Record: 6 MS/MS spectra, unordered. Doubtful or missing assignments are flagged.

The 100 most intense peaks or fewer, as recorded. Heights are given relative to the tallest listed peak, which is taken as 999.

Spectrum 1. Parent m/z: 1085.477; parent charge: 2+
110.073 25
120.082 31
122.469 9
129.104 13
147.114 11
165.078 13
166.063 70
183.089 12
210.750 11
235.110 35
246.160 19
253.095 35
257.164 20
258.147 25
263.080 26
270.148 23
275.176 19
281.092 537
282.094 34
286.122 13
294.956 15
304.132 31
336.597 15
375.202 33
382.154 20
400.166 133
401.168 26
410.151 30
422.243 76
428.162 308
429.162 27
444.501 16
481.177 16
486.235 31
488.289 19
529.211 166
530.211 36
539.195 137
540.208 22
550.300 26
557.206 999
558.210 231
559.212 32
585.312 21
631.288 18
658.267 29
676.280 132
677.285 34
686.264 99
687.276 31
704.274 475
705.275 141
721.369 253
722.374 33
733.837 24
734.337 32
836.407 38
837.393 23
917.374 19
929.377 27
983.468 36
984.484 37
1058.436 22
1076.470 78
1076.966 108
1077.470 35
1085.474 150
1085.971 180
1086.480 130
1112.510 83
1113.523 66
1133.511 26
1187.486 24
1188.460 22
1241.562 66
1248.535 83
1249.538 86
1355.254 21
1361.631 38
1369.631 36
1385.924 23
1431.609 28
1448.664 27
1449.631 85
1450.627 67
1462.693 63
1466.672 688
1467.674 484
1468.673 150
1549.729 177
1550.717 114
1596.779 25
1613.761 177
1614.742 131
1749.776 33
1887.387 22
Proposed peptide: HDFR(+0.98)FPQEEFDGNQFQK
Chance of being right: 90%
Lower-ranked matches: none close
Modifications: citrullination on R4
Matched intensity: 31%
Source protein: Interferon alpha-6 (IFNA6, P05013)
Annotated peaks:
  147.114 y1
  275.176 y2
  422.243 y3
  550.300 y4
  721.369 y6
  836.407 y7
  983.468 y8
  1112.510 y9
  1241.562 y10
  1369.631 y11
  1466.672 y12
  733.837 y12 2+
  253.095 b2
  400.166 b3
  1449.631 b11
  129.104 y1-H2O
  257.164 y2-H2O
  258.147 y2-NH3
  1448.664 y12-H2O
  382.154 b3-H2O
  1431.609 b11-H2O
  110.073 immonium H
  120.082 immonium F
  401.168 b3 isotope
  722.374 y6 isotope
  734.337 y12 2+ isotope
  1113.523 y9 isotope
  1450.627 b11 isotope
  1467.674 y12 isotope
  1468.673 y12 2nd isotope

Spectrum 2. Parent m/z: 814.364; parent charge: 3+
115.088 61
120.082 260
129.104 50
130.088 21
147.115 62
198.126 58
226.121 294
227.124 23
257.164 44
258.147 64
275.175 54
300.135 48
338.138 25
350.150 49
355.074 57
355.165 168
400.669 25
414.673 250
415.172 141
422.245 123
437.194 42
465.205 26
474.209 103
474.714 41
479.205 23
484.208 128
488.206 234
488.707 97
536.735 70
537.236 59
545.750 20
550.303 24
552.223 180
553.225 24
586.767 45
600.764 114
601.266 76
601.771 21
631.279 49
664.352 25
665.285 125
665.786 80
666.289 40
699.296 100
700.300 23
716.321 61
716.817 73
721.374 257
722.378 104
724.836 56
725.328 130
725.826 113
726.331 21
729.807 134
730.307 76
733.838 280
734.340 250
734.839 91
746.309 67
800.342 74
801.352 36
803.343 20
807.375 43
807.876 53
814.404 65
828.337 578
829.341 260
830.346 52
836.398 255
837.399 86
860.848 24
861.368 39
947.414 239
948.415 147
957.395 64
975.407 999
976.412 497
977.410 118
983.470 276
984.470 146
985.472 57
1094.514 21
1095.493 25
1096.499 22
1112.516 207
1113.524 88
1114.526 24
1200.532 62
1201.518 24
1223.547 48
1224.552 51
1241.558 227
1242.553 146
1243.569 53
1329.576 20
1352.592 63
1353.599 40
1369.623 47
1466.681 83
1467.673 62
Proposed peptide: DRHDFRFPQEEFDGNQFQK at M+1
Chance of being right: 50%
Lower-ranked matches: DR(+0.98)HDFRFPQEEFDGNQFQK, 25%; DRHDFR(+0.98)FPQEEFDGNQFQK, 15%
Source protein: Interferon alpha-6 (IFNA6, P05013)
Annotated peaks (best match):
  147.115 y1
  275.175 y2
  422.245 y3
  550.303 y4
  664.352 y5
  721.374 y6
  836.398 y7
  983.470 y8
  1112.516 y9
  1241.558 y10
  1369.623 y11
  1466.681 y12
  733.838 y12 2+
  807.375 y13 2+
  129.104 y1-H2O
  130.088 y1-NH3
  257.164 y2-H2O
  258.147 y2-NH3
  1094.514 y9-H2O
  1095.493 y9-NH3
  1223.547 y10-H2O
  1352.592 y11-NH3
  724.836 y12-H2O 2+
  725.328 y12-NH3 2+
  300.135 GNQ internal
  355.165 PQE internal
  484.208 PQEE internal
  631.279 PQEEF internal
  746.309 PQEEFD internal
  120.082 immonium F
  722.378 y6 isotope
  725.826 y12-NH3 2+ isotope
  726.331 y12-NH3 2+ 2nd isotope
  734.340 y12 2+ isotope
  734.839 y12 2+ 2nd isotope
  807.876 y13 2+ isotope
  837.399 y7 isotope
  984.470 y8 isotope
  985.472 y8 2nd isotope
  1096.499 y9-NH3 isotope
  1113.524 y9 isotope
  1114.526 y9 2nd isotope
  1224.552 y10-H2O isotope
  1242.553 y10 isotope
  1353.599 y11-NH3 isotope
  1467.673 y12 isotope

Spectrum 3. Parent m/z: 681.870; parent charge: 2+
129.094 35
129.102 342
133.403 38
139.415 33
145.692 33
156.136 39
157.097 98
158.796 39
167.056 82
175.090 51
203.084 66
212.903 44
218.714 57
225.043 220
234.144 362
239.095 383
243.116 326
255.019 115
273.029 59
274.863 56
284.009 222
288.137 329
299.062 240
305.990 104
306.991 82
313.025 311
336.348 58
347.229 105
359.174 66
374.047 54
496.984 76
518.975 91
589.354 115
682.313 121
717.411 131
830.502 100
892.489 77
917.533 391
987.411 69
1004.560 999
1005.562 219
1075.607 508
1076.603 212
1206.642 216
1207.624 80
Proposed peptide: GVMASSLQELISK
Chance of being right: 99%
Lower-ranked matches: none close
Modifications: none
Matched intensity: 58%
Source protein: Lipid transferase CIDEA (CIDEA, O60543)
Annotated peaks:
  234.144 y2
  347.229 y3
  589.354 y5
  717.411 y6
  830.502 y7
  917.533 y8
  1004.560 y9
  1075.607 y10
  1206.642 y11
  157.097 b2
  288.137 b3
  359.174 b4
  129.102 a2
  175.090 MA-CO internal
  203.084 MA internal
  1005.562 y9 isotope
  1076.603 y10 isotope

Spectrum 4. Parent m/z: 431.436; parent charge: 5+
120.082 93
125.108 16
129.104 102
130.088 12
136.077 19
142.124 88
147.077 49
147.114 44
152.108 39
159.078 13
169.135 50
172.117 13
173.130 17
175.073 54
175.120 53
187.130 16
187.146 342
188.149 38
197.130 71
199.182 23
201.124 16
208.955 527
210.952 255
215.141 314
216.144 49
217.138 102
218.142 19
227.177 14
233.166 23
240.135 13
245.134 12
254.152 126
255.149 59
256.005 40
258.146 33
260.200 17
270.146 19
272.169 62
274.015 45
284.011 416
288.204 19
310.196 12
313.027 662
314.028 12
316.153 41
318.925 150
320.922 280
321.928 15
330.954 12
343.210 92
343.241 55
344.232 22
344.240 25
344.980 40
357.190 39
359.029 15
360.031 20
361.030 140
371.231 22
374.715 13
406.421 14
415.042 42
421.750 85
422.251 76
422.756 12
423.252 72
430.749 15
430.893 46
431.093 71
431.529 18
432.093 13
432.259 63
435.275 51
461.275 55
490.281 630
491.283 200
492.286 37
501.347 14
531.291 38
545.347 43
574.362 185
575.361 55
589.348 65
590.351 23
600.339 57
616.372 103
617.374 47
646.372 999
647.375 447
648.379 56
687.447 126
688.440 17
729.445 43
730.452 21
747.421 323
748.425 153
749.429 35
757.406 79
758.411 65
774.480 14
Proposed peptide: VAAPKHWM(+15.99)LDKLTGVFAPR
Chance of being right: 90%
Lower-ranked matches: none close
Modifications: oxidation on M8
Matched intensity: 38%
Annotated peaks:
  175.120 y1
  272.169 y2
  343.210 y3
  490.281 y4
  589.348 y5
  646.372 y6
  747.421 y7
  255.149 y2-NH3
  421.750 y8-H2O 2+
  600.339 y11-NH3 2+
  240.135 AAP internal
  258.146 TGV internal
  371.231 LTGV internal
  120.082 immonium F
  422.251 y8-H2O 2+ isotope
  422.756 y8-H2O 2+ 2nd isotope
  491.283 y4 isotope
  492.286 y4 2nd isotope
  590.351 y5 isotope
  647.375 y6 isotope
  648.379 y6 2nd isotope
  748.425 y7 isotope
  749.429 y7 2nd isotope

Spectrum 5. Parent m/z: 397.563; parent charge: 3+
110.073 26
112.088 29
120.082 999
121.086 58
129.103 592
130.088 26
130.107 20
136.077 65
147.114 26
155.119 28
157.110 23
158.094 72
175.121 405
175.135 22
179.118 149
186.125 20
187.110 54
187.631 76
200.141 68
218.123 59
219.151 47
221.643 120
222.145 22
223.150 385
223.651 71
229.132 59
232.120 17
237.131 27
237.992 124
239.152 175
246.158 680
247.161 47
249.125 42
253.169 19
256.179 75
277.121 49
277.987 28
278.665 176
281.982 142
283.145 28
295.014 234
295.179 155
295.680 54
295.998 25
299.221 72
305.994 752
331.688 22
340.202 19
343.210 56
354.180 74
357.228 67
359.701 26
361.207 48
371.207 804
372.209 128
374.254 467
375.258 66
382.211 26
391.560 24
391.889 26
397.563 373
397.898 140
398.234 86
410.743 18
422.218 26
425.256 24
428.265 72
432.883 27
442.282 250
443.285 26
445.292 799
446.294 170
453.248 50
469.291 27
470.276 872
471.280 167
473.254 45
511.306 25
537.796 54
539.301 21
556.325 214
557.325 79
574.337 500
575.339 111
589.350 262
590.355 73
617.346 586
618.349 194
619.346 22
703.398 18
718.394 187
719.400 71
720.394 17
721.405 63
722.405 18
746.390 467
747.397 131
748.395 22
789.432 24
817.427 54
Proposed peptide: VRDVFEAKAR
Chance of being right: 99%
Lower-ranked matches: none close
Modifications: none
Matched intensity: 79%
Source protein: Inosine-5'-monophosphate dehydrogenase 2 (IMPDH2, P12268)
Annotated peaks:
  175.121 y1
  246.158 y2
  374.254 y3
  187.631 y3 2+
  445.292 y4
  223.150 y4 2+
  574.337 y5
  721.405 y6
  361.207 y6 2+
  410.743 y7 2+
  256.179 b2
  371.207 b3
  470.276 b4
  617.346 b5
  746.390 b6
  817.427 b7
  157.110 y1-H2O
  158.094 y1-NH3
  229.132 y2-NH3
  357.228 y3-NH3
  179.118 y3-NH3 2+
  428.265 y4-NH3
  556.325 y5-H2O
  278.665 y5-H2O 2+
  703.398 y6-H2O
  537.796 y9-NH3 2+
  239.152 b2-NH3
  354.180 b3-NH3
  453.248 b4-NH3
  343.210 a3
  442.282 a4
  589.350 a5
  718.394 a6
  789.432 a7
  391.560 prec-H2O 3+
  391.889 prec-NH3 3+
  397.563 prec 3+
  200.141 AK internal
  249.125 FE-CO internal
  277.121 FE internal
  112.088 immonium R-NH3
  120.082 immonium F
  121.086 immonium F isotope
  223.651 y4 2+ isotope
  247.161 y2 isotope
  372.209 b3 isotope
  375.258 y3 isotope
  397.898 prec 3+ isotope
  398.234 prec 3+ 2nd isotope
  443.285 a4 isotope
  446.294 y4 isotope
  471.280 b4 isotope
  557.325 y5-H2O isotope
  575.339 y5 isotope
  590.355 a5 isotope
  618.349 b5 isotope
  619.346 b5 2nd isotope
  719.400 a6 isotope
  722.405 y6 isotope
  747.397 b6 isotope
  748.395 b6 2nd isotope

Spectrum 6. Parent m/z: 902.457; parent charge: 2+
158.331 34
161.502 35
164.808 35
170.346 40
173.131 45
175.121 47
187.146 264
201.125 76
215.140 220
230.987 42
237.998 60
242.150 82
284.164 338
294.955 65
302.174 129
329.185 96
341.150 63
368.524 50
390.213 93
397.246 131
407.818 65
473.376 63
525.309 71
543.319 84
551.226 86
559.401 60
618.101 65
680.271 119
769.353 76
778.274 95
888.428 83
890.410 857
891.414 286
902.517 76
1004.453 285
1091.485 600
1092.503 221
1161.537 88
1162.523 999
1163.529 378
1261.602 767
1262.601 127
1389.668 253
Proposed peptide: TLSLQVASNPIEC(+57.02)SQ(+0.98)R
Chance of being right: 99%
Lower-ranked matches: none close
Modifications: carbamidomethylation on C13 and deamidation on Q15
Matched intensity: 82%
Source protein: Nuclear factor of activated T-cells, cytoplasmic 1 (NFATC1, O95644)
Annotated peaks:
  175.121 y1
  551.226 y4
  680.271 y5
  890.410 y7
  1004.453 y8
  1091.485 y9
  1162.523 y10
  1261.602 y11
  1389.668 y12
  215.140 b2
  302.174 b3
  543.319 b5
  284.164 b3-H2O
  397.246 b4-H2O
  525.309 b5-H2O
  187.146 a2
  173.131 LS-CO internal
  201.125 LS internal
  242.150 LQ internal
  329.185 SLQ internal
  891.414 y7 isotope
  1163.529 y10 isotope
  1262.601 y11 isotope

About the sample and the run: In terms of species, the sample is from Homo sapiens. The digestion used trypsin. Precursor fragmentation: HCD.